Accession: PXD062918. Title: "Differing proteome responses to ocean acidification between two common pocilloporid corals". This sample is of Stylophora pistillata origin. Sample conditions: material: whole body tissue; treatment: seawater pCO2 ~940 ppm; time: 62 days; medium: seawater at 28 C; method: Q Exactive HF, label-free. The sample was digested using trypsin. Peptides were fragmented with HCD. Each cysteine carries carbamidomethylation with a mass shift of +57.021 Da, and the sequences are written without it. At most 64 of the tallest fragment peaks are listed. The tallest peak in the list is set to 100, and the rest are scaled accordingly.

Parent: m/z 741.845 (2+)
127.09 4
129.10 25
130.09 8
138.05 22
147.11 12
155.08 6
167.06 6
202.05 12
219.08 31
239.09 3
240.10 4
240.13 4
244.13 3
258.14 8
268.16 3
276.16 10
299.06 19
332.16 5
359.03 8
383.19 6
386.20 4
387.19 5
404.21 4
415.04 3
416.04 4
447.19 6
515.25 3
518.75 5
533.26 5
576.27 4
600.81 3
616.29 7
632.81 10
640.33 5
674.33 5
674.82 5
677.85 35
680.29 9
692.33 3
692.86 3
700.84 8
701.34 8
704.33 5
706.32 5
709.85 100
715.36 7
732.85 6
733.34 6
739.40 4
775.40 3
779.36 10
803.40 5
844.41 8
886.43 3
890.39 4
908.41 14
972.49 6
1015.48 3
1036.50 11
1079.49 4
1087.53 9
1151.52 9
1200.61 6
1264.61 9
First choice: AM(ox)LDKEVM(ox)EQEK, probability 0.99
Modified residues: oxidation on M2 and oxidation on M8
Theoretical neutral mass: 1481.6742 Da
Matched intensity: 70%
Bonds covered: 11 of 11
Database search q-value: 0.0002
Protein match: Rootletin (CROCC, A0A2B4S4W2)
Residues: 727-738
Residues the ladder does not order: none
Interpreted peaks:
- 147.11: y1 +K
- 276.16: y2 +E
- 404.21: y3 +Q
- 533.26: y4 +E
- 680.29: y5 +M(ox)
- 779.36: y6 +V
- 908.41: y7 +E
- 1036.50: y8 +K
- 518.75: y8^2
- 1151.52: y9 +D
- 576.27: y9^2
- 1264.61: y10 +L
- 632.81: y10^2
- 706.32: y11^2 +M(ox)
- 219.08: b2 +AM(ox)
- 332.16: b3 +L
- 447.19: b4 +D
- 704.33: b6 +KE
- 803.40: b7 +V
- 129.10: y1-18
- 130.09: y1-17
- 258.14: y2-18
- 386.20: y3-18
- 387.19: y3-17
- 515.25: y4-18
- 616.29: y5-64
- 715.36: y6-64
- 844.41: y7-64
- 890.39: y7-18
- 972.49: y8-64
- 1087.53: y9-64
- 1200.61: y10-64
- 600.81: y10-64^2
- 155.08: b2-64
- 268.16: b3-64
- 383.19: b4-64
- 640.33: b6-64
- 739.40: b7-64
- 886.43: b8-64
- 1015.48: b9-64
- 775.40: a7
- 709.85: precursor-64^2